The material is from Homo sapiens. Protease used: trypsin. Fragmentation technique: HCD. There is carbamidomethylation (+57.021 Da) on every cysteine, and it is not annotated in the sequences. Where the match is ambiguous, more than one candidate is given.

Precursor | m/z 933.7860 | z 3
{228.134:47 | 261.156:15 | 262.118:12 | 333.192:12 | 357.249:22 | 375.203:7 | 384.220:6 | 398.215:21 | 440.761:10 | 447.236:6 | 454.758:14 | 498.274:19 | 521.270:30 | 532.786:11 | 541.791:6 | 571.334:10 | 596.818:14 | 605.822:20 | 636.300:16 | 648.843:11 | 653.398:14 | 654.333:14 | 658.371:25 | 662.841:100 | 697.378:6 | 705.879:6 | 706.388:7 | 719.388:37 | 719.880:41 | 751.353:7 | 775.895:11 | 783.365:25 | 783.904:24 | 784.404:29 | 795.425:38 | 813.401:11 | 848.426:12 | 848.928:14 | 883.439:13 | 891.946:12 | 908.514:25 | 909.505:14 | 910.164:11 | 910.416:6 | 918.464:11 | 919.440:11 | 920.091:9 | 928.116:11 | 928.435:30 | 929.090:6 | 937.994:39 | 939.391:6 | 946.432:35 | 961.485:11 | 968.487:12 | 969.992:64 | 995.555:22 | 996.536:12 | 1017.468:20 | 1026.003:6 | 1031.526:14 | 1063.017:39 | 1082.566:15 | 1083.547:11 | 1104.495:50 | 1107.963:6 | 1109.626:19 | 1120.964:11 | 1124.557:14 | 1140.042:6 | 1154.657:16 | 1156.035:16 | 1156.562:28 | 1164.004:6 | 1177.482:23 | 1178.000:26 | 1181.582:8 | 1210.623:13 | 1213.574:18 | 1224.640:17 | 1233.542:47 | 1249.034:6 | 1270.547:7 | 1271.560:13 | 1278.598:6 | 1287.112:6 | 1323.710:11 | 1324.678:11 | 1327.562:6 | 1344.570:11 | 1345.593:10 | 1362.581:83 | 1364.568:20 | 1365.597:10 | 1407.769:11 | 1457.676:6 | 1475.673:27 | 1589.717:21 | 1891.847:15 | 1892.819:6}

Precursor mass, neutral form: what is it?
2798.336 Da = 3 × (m/z − 1.00728).

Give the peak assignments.
int NI 228.134, y2 333.192, b7^2+ 398.215, b8^2+ 454.758, b9^2+ 498.274, y4 521.270, b10-H2O^2+ 532.786, b10^2+ 541.791, b5 571.334, b11-H2O^2+ 596.818, b11^2+ 605.822, y5 636.300, b12-NH3^2+ 654.333, b6 658.371, b12^2+ 662.841, b13^2+ 719.388, y6 783.365, b14^2+ 783.904, b14^2+ iso1 784.404, b7 795.425, b15^2+ 848.426, b15^2+ iso1 848.928, b16-NH3^2+ 883.439, b16^2+ 891.946, b8 908.514, b17-H2O^2+ 918.464, prec-NH3^3+ 928.116, y7-H2O 928.435, y7 946.432, b9 995.555, y8 1017.468, b10 1082.566, y9 1104.495, b20^2+ 1140.042, b11 1210.623, y10 1233.542, b12 1324.678, y11-H2O 1344.570, y11 1362.581, y12-H2O 1457.676, y12 1475.673, y13 1589.717, y16 1891.847

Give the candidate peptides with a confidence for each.
RGPLFSHLSSQNIEESAYFDSTWK
Match confidence: secure

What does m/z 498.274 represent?
That peak, m/z 498.274, is b9^2+: the first 9 residues (RGPLFSHLS), charge 2+.